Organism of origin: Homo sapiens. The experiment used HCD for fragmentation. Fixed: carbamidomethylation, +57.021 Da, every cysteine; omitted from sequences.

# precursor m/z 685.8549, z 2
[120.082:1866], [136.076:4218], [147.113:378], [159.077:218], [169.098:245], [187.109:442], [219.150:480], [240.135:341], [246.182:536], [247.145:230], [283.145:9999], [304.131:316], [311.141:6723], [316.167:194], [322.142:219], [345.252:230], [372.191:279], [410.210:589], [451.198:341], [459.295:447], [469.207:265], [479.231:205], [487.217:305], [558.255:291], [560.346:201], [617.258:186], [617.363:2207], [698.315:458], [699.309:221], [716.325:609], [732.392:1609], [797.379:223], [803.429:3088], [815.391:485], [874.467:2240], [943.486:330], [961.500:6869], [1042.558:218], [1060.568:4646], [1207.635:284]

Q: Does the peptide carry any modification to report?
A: No, none to report.

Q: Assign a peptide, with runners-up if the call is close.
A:
#1 YFVSAADGTNVVK [secure]

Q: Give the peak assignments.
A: {"y1": 147.113, "y2": 246.182, "y3": 345.252, "y4": 459.295, "y5": 560.346, "y6": 617.363, "y7": 732.392, "y8": 803.429, "y9": 874.467, "y10": 961.500, "y11": 1060.568, "y12": 1207.635, "b2": 311.141, "b3": 410.210, "y10-H2O": 943.486, "y11-H2O": 1042.558, "b4-H2O": 479.231, "a2": 283.145, "SA internal": 159.077, "VS-H2O internal": 169.098, "VS internal": 187.109, "FV-CO internal": 219.150, "FV internal": 247.145, "GTNV internal": 372.191, "imm(F)": 120.082, "imm(Y)": 136.076}

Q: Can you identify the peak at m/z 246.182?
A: At m/z 246.182 the ion is y2, which denotes the last 2 residues (VK), charge 1+.

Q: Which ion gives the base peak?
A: Ion a2 is the peak at m/z 283.145: the first 2 residues (YF), charge 1+, minus CO.

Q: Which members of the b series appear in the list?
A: b2 and b3.

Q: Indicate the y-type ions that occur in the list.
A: y1, y2, y3, y4, y5, y6, y7, y8, y9, y10, y11 and y12.